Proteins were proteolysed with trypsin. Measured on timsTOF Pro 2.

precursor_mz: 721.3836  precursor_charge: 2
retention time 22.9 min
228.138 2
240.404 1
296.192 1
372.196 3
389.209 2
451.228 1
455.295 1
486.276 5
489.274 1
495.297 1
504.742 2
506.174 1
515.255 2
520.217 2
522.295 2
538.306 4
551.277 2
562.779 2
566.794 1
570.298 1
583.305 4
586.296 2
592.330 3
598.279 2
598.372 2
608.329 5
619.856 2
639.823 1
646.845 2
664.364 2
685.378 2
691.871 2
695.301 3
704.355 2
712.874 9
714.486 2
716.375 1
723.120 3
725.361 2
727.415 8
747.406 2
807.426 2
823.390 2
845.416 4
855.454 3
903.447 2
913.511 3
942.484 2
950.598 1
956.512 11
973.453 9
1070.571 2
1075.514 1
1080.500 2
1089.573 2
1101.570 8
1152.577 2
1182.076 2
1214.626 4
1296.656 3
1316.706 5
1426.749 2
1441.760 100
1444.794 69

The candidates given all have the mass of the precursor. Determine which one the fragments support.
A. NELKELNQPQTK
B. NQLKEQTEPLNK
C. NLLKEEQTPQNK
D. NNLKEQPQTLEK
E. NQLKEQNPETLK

Best fit: C
Compare the matched b and y ions: 1 for A, 1 for B, 10 for C, 1 for D and 1 for E.

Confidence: 0.99
Annotation:
y3 +QNK 389.209
y4 +P 486.276
y8 973.453
y9 +K 1101.570
y9 2+ 551.277
y10 +L 1214.626
y11 2+ +L 664.364
b2 +NL 228.138
b7 855.454
b8 +T 956.512
y5-NH3 570.298
b11-NH3 2+ 639.823
prec-NH3 2+ 712.874
prec 1441.760